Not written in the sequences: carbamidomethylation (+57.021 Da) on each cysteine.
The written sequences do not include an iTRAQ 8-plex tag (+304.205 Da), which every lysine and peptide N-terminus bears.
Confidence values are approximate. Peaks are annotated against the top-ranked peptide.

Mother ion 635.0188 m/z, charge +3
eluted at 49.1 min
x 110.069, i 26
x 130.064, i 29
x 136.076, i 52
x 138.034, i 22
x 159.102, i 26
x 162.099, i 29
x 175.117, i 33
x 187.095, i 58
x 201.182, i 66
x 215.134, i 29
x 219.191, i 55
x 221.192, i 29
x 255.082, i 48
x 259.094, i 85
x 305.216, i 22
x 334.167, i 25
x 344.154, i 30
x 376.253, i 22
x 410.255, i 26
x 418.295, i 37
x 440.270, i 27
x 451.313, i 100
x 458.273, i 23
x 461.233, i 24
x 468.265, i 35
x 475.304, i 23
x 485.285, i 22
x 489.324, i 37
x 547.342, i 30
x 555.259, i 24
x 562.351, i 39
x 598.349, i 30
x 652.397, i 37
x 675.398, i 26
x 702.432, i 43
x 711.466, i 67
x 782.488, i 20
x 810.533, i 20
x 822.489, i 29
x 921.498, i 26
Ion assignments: 175.117 is y1 +R, 485.285 is y5, 598.349 is y6 +I, 711.466 is y7 +I, 810.533 is y8 +V, 418.295 is b1 +I, 489.324 is b2 +A, 921.498 is b6, 468.265 is y5-NH3, 305.216 is tag ion
Proposed sequence: IAIFGDN[Deamidated]GVIIPGGVR (80%); else IAIFGDNGVIIPGGVR as its M+1 isotope (15%)

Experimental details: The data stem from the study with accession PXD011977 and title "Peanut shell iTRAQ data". Sample source (organism): Arachis hypogaea. Sample details: run type: fraction series; material: shell; extract: high-pH reversed-phase peptide fraction; itraq channels: mixed treatment conditions. Protease: trypsin. Measurements were performed with TripleTOF 5600 as the instrument.